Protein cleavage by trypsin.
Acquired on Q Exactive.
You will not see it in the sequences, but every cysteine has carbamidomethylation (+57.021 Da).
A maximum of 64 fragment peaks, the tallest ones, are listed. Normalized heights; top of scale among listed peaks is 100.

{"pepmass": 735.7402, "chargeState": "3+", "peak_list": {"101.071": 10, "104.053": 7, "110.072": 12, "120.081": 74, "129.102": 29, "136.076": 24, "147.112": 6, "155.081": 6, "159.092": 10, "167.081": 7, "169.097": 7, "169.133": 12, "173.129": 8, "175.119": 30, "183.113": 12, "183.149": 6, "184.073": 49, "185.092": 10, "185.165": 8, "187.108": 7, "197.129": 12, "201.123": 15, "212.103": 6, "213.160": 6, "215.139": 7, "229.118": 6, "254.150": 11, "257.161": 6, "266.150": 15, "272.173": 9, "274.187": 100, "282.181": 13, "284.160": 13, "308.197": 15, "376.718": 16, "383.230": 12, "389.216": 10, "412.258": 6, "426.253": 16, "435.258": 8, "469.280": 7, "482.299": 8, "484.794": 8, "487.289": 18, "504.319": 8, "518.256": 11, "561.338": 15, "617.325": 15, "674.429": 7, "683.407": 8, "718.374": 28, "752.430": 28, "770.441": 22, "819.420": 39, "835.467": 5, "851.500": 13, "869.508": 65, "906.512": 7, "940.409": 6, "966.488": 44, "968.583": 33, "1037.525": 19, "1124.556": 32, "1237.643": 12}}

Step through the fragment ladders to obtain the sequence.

Converting the precursor at m/z 735.7402 (3+) to neutral mass gives 2204.199 Da.

y series (read from the C-terminus; start 19.018, water plus a proton):
y1 175.119: +156.101 = R
y2 274.187: +99.068 = V
y3 389.216: +115.029 = D
y4 518.256: +129.040 = E
y5 617.325: +99.069 = V
y6 718.374: +101.049 = T
y7 819.420: +101.046 = T
y8 966.488: +147.068 = F
y9 1037.525: +71.037 = A
y10 1124.556: +87.031 = S
y11 1237.643: +113.087 = L/I
Last y ion to MH+: 967.56 = a gap (residues unknown)

b ions in order from the N-terminus, measured from a proton (1.007):
b ion 487.289: +486.282 = a gap (residues unknown)
b ion 683.407: +196.118 = a gap that fits P + V (order open)
b ion 770.441: +87.034 = S
b ion 869.508: +99.067 = V
b ion 968.583: +99.075 = V

Together the steps give [gap 486.282][gap 196.118]SVVLSAFTTVEDVR, with each open stretch written as its mass. Read L as L or I.

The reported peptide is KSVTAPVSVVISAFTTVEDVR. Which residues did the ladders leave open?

KSVTA accounts for the 486.282 gap (calc. 486.280).
PV accounts for the 196.118 gap (calc. 196.121).
Whole peptide: calculated 2204.205 Da, measured 2204.199.

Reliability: 99%
Peak assignments:
F immonium 120.08
internal-AP 169.10
internal-PV-CO 169.13
internal-VT-CO 173.13
y1 175.12
internal-VT-H2O 183.11
internal-VI-CO 185.17
internal-SV 187.11
internal-PV 197.13
internal-VT 201.12
internal-VI 213.16
internal-VE 229.12
y2-NH3 257.16
y2 274.19
b6-NH3^2 284.16
b8-H2O^2 376.72
internal-PVSV 383.23
y3 389.22
b9-H2O^2 426.25
b9^2 435.26
b5-H2O 469.28
internal-PVSVV 482.30
b10^2 484.79
b5 487.29
y4 518.26
y5 617.33
b7 683.41
y6 718.37
b8-H2O 752.43
b8 770.44
y7 819.42
b9-H2O 851.50
b9 869.51
y8 966.49
b10 968.58
y9 1037.53
y10 1124.56
y11 1237.64